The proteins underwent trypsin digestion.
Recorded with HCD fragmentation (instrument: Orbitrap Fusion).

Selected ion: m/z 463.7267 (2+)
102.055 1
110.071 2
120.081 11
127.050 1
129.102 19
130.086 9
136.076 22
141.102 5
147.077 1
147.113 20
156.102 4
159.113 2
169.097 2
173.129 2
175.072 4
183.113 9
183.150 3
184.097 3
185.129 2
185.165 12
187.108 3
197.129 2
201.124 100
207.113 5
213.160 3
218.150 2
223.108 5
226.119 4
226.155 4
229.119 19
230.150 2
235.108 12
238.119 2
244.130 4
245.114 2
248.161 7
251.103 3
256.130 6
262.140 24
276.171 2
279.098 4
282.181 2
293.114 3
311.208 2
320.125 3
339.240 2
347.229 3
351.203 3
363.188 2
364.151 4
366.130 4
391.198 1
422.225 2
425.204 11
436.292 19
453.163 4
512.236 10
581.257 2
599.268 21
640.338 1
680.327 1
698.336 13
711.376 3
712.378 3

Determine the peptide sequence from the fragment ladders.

The precursor sits at m/z 463.7267 with charge 2+, so the neutral mass is 925.439 Da.

y-ion ladder, read starting at the C-terminus, from H2O plus a proton (19.018):
y1 147.113: +128.095 = K
y2 262.140: +115.027 = D
y3 425.204: +163.064 = Y
y4 512.236: +87.032 = S
y5 599.268: +87.032 = S
y6 698.336: +99.068 = V
Step from the final y ion to the whole peptide (MH+): 228.11 = possibly D + L/I, or E + V, or M + P (order not shown)

What the steps support is [228.11]VSSYDK; they leave the rest open.

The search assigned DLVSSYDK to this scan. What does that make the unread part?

- DL: calculated 228.111, observed 228.11
Calculated mass 925.439 Da; observed 925.439 Da.

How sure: 99%
Fragment matches:
ion	m/z
y1-H2O	129.10
y1-NH3	130.09
imm. Y	136.08
internal SS-CO	147.08
y1	147.11
internal VS-CO	159.11
internal VS-H2O	169.10
internal SS	175.07
internal LV-CO	185.17
internal VS	187.11
a2	201.12
internal LV	213.16
internal SY-CO	223.11
b2	229.12
y2-H2O	244.13
y2-NH3	245.11
internal SY	251.10
y2	262.14
internal YD	279.10
internal SYD	366.13
y3	425.20
internal SSYD	453.16
y4	512.24
y5-H2O	581.26
y5	599.27
y6-H2O	680.33
y6	698.34